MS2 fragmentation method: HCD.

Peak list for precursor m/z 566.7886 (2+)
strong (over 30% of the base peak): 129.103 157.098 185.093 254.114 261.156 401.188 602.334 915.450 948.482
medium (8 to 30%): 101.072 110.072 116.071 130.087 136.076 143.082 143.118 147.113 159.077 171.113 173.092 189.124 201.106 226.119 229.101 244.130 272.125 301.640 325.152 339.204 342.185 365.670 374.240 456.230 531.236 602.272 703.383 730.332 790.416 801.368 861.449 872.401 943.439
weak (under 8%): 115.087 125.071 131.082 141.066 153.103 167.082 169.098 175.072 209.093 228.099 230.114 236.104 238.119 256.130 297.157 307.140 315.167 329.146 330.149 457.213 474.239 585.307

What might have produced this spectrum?
SPSASTPMINK (confidence 99%)

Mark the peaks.
129.10 y1-18, 130.09 y1-17, 131.08 int. SA-28, 141.07 int. SA-18, 147.11 y1, 157.10 a2, 159.08 int. SA, 167.08 b2-18, 185.09 b2, 201.11 int. PM-28, 229.10 int. PM, 238.12 int. PSA-18, 244.13 a3, 254.11 b3-18, 256.13 int. PSA, 261.16 y2, 272.13 b3, 325.15 b4-18, 330.15 int. TPM, 342.19 int. PMI, 374.24 y3, 456.23 int. PMIN, 585.31 y5-17, 602.33 y5, 703.38 y6, 790.42 y7, 861.45 y8, 948.48 y9

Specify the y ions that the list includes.
y1, y2, y3, y5, y6, y7, y8 and y9.